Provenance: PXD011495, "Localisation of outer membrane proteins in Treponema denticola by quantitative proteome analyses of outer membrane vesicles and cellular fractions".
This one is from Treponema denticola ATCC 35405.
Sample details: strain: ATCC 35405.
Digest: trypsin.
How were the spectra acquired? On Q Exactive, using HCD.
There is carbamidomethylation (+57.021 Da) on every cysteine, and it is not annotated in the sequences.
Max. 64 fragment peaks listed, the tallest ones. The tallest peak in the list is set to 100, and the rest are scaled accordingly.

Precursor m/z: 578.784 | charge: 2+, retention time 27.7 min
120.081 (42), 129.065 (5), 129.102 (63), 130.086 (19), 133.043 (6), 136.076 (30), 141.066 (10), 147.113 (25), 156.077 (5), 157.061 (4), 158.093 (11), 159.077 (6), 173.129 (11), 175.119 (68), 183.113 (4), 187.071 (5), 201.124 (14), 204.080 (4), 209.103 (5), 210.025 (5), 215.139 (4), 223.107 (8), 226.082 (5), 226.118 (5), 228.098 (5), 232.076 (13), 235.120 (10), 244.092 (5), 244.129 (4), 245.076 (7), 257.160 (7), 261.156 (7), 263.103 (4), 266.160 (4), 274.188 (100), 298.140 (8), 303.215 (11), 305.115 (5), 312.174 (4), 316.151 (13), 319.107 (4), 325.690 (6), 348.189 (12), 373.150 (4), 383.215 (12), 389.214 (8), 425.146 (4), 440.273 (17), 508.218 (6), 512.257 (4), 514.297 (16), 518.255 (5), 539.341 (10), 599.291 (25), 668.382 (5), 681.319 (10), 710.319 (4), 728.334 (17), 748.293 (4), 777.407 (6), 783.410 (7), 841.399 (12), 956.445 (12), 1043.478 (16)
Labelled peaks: 175.119 -> y(1), 383.215 -> y(3), 512.257 -> y(4), 599.291 -> y(5), 728.334 -> y(6), 956.445 -> y(8), 1043.478 -> y(9), 201.124 -> b(2), 316.151 -> b(3), 158.093 -> y(1)-NH3, 710.319 -> y(6)-H2O, 183.113 -> b(2)-H2O, 298.140 -> b(3)-H2O, 173.129 -> a(2)
Best match: ISDLESEAHR, 0.99
Modifications: none; Molecular formula: C47H77N15O19; Bonds covered: 8 of 9; Taxon: Treponema denticola; Residues whose order the peaks leave open: A8-H9